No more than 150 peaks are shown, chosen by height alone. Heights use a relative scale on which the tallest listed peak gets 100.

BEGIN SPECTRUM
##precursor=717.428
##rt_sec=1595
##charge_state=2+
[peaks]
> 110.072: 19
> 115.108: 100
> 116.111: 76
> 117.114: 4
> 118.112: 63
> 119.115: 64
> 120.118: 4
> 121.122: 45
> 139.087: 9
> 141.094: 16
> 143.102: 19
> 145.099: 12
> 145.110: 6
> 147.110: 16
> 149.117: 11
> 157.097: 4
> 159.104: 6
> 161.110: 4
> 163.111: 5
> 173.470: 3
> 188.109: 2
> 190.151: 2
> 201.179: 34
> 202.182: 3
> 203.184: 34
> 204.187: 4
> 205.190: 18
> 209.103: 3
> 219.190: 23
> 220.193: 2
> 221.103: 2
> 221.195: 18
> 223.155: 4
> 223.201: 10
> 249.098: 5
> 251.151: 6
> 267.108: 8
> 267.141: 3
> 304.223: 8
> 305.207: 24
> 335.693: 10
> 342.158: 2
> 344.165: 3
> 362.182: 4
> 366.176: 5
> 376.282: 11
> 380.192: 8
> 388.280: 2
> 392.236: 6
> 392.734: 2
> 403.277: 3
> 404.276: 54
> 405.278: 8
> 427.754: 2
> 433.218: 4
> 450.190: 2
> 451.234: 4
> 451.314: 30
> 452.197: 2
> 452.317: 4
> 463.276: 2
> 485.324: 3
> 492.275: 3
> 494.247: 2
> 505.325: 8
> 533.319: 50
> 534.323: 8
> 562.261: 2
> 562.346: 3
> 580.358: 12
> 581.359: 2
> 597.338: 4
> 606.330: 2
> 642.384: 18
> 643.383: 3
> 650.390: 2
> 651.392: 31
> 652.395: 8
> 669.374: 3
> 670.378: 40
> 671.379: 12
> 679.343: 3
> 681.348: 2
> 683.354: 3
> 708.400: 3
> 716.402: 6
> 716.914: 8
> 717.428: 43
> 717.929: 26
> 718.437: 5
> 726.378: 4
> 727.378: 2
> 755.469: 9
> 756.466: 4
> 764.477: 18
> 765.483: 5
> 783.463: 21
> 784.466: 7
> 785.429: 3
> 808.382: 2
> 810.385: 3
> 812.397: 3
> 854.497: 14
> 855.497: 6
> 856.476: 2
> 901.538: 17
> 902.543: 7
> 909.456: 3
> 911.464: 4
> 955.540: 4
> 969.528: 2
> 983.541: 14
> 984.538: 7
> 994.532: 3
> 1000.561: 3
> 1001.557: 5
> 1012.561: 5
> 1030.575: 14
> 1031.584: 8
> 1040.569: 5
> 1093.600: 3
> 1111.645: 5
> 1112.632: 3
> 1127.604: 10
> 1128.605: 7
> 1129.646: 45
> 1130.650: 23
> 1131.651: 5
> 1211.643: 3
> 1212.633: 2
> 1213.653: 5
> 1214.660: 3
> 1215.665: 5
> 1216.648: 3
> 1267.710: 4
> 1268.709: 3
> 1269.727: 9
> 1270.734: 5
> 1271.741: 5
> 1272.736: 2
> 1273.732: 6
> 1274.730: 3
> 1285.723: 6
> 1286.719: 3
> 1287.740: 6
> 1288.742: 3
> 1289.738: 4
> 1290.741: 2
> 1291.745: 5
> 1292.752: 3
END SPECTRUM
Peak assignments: 451.31 [y1+ +K[+304.2054]] | 580.36 [y2+ +E] | 651.39 [y3+ +A] | 764.48 [y4+ +L] | 901.54 [y5+ +H] | 1030.58 [y6+ +E] | 404.28 [b1+ +[+304.2054]-V] | 533.32 [b2+ +E] | 670.38 [b3+ +H] | 783.46 [b4+ +L] | 392.24 [b4++] | 854.50 [b5+ +A] | 427.75 [b5++] | 983.54 [b6+ +E] | 492.28 [b6++] | 562.35 [y2-H2O+] | 1012.56 [y6-H2O+] | 376.28 [a1+] | 505.33 [a2+] | 642.38 [a3+] | 755.47 [a4+] | 955.54 [a6+] | 717.43 [prec++] | 223.16 [int. HL-CO] | 249.10 [int. EH-H2O] | 251.15 [int. HL] | 267.11 [int. EH] | 362.18 [int. EHL-H2O] | 380.19 [int. EHL] | 110.07 [imm. H] | 115.11 [tag reporter] | 116.11 [tag reporter] | 117.11 [tag reporter] | 118.11 [tag reporter] | 119.12 [tag reporter] | 120.12 [tag reporter] | 121.12 [tag reporter] | 405.28 [b1+ iso1] | 452.32 [y1+ iso1] | 534.32 [b2+ iso1] | 581.36 [y2+ iso1] | 643.38 [a3+ iso1] | 652.40 [y3+ iso1] | 671.38 [b3+ iso1] | 717.93 [prec++ iso1] | 718.44 [prec++ iso2] | 756.47 [a4+ iso1] | 765.48 [y4+ iso1] | 784.47 [b4+ iso1] | 855.50 [b5+ iso1] | 902.54 [y5+ iso1] | 984.54 [b6+ iso1] | 1031.58 [y6+ iso1]
Candidate peptides:
* [+304.2054]-VEHLAEK[+304.2054] (confidence 95%)
Modifications: an iTRAQ 8-plex tag on the N-terminus and an iTRAQ 8-plex tag on K7; Molecular formula: C50[13C]14H108N16[15N]2O18; Share of listed intensity explained: 61%; Cleavages seen: 6 of 6; Measured neutral mass: 1432.841 Da

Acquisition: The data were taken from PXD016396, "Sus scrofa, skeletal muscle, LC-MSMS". Sample origin: Sus scrofa domesticus. Sample details: run type: fraction series; strain: Duroc x Landrace x Large White crossbred; material: longissimus dorsi skeletal muscle; multiplexed diets: control (1.31% lysine), lysine deficiency (0.83% lysine), lysine rescue, pooled reference; fraction: 8. The digestion used trypsin. Fragmentation: HCD; instrument: Orbitrap Fusion.